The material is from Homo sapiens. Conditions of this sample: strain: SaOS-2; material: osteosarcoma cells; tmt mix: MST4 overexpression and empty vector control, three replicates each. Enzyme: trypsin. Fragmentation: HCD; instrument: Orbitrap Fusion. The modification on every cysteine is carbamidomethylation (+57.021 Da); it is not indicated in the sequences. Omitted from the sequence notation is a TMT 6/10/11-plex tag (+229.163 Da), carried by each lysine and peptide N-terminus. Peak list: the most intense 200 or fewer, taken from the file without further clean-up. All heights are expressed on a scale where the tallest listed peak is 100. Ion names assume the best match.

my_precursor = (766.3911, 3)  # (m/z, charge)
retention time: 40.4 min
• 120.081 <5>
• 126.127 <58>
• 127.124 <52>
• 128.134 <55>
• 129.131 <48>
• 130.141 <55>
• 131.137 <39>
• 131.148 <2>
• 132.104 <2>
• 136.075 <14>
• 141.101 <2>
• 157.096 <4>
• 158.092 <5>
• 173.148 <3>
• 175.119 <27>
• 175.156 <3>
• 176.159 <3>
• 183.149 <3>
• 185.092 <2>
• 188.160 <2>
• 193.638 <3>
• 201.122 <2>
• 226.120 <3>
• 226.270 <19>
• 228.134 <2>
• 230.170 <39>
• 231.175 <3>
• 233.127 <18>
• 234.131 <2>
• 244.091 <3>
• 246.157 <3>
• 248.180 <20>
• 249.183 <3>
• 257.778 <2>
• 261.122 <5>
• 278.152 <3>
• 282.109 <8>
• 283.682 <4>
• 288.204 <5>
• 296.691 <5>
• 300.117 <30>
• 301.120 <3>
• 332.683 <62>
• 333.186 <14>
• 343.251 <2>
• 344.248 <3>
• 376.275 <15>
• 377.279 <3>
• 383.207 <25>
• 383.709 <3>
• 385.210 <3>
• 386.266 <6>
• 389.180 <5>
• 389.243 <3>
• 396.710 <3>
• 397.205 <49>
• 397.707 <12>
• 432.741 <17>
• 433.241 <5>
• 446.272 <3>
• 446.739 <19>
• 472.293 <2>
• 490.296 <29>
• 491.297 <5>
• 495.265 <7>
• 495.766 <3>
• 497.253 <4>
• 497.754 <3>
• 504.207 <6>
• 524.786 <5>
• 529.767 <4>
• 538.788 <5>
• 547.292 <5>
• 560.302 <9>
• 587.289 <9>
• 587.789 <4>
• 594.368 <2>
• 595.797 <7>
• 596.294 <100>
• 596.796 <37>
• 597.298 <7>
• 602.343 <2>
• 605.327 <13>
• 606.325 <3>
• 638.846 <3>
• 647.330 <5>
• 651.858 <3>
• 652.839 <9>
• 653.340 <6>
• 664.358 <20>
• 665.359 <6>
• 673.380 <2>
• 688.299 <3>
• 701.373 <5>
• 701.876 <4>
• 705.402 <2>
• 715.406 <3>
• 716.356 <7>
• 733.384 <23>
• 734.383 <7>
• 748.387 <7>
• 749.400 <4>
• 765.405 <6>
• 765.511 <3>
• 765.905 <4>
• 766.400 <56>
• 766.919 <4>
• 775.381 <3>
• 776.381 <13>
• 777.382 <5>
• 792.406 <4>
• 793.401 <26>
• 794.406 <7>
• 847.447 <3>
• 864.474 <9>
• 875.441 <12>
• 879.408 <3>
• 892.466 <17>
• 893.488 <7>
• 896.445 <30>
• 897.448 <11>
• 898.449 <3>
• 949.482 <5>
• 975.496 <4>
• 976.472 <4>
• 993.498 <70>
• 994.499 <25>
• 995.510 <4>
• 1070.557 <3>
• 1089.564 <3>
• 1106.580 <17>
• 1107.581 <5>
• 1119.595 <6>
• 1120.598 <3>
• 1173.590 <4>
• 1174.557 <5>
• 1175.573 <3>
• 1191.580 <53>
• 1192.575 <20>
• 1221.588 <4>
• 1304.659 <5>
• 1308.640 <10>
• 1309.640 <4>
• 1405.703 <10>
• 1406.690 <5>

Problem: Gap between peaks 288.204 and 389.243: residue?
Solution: The difference is 101.039, which corresponds to threonine (T), residue mass 101.048.

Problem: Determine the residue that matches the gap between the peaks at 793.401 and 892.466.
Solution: It works out to 99.065, which fits valine (V) (residue mass 99.068).

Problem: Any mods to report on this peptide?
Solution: Nope.

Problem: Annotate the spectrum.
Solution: 175.119: y1, 288.204: y2, 389.243: y3, 490.296: y4, 605.327: y5, 733.384: y6, 896.445: y7, 993.498: y8, 497.253: y8++, 1106.580: y9, 1308.640: y11, 1405.703: y12, 386.266: b1, 193.638: b1++, 664.358: b3, 332.683: b3++, 793.401: b4, 397.205: b4++, 892.466: b5, 446.739: b5++, 495.265: b6++, 538.788: b7++, 1191.580: b8, 596.294: b8++, 1304.659: b9, 652.839: b9++, 701.373: b10++, 158.092: y1-NH3, 472.293: y4-H2O, 716.356: y6-NH3, 879.408: y7-NH3, 975.496: y8-H2O, 976.472: y8-NH3, 1089.564: y9-NH3, 647.330: b3-NH3, 775.381: b4-H2O, 776.381: b4-NH3, 875.441: b5-NH3, 529.767: b7-H2O++, 1174.557: b8-NH3, 587.289: b8-H2O++, 765.405: a4, 864.474: a5, 157.096: internal PS-CO, 185.092: internal PS, 233.127: internal PY-CO, 244.091: internal QD, 261.122: internal PY, 282.109: internal PSD-H2O, 300.117: internal PSD, 389.180: internal PYQ, 504.207: internal PYQD, 136.075: Y immonium, 230.170: intact tag, 126.127: tag reporter, 127.124: tag reporter, 128.134: tag reporter, 129.131: tag reporter, 130.141: tag reporter, 131.137: tag reporter, 131.148: tag reporter, 231.175: intact tag iso1, 234.131: internal PY-CO iso1, 301.120: internal PSD iso1, 333.186: b3++ iso1, 397.707: b4++ iso1, 491.297: y4 iso1, 495.766: b6++ iso1, 497.754: y8++ iso1, 587.789: b8-H2O++ iso1, 596.796: b8++ iso1, 597.298: b8++ iso2, 606.325: y5 iso1, 653.340: b9++ iso1, 665.359: b3 iso1, 701.876: b10++ iso1, 734.383: y6 iso1, 777.382: b4-NH3 iso1, 794.406: b4 iso1, 897.448: y7 iso1, 898.449: y7 iso2, 994.499: y8 iso1, 995.510: y8 iso2, 1107.581: y9 iso1, 1192.575: b8 iso1, 1309.640: y11 iso1

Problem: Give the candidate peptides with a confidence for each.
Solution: RYDEVPSDLPYQDTTIR
Confidence: 0.99

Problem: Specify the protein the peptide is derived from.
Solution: MARVEL domain-containing protein 2 (MARVELD2, Q8N4S9), residues 13 to 29.

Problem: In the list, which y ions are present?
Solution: y1, y2, y3, y4, y5, y6, y7, y8, y9, y11 and y12.

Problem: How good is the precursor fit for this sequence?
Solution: Against the calculated m/z of 766.3919, the error is -1.0 ppm.